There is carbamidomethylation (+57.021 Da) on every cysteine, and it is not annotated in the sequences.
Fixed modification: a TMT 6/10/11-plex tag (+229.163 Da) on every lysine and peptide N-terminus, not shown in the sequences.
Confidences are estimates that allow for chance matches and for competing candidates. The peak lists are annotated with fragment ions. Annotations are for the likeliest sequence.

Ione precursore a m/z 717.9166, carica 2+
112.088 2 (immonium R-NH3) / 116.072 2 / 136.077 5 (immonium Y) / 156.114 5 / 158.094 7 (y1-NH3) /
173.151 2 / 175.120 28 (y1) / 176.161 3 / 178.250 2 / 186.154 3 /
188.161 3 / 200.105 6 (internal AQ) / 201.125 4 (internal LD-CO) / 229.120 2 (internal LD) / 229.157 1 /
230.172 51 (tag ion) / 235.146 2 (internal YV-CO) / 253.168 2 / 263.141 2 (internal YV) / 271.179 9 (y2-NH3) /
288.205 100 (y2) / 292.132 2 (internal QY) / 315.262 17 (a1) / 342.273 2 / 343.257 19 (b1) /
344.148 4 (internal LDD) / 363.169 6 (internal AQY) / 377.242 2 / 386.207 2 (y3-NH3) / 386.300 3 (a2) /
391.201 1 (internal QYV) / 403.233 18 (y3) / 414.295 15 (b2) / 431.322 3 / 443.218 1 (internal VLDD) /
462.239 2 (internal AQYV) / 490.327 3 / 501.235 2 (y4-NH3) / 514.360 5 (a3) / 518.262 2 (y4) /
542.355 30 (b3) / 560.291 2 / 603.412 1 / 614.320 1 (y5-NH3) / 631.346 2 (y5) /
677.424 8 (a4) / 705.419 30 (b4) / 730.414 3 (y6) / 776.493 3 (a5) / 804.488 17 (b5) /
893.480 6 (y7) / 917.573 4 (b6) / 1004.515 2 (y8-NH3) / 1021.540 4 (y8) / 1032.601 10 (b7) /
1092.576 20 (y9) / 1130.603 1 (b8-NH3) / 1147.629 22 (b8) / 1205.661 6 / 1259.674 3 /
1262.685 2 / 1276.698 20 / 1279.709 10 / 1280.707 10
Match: IAQYVLDDLR
Confidence: very strong, 99%
Other contenders: n/a
Modified residues: only the fixed ones; Calculated mass: 1433.8081 Da; Mass error: +7.3 ppm; Bond coverage: 9 of 9; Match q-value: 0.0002

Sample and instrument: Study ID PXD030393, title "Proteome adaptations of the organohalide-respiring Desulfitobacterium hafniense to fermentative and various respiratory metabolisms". The sample is from Desulfitobacterium hafniense DCB-2. Recorded for this sample: strain: DCB-2; material: cells; extract: OFF-Gel peptide fraction; fraction: 01. Proteolysis: trypsin. Instrument: Orbitrap Fusion Lumos; fragmentation: HCD.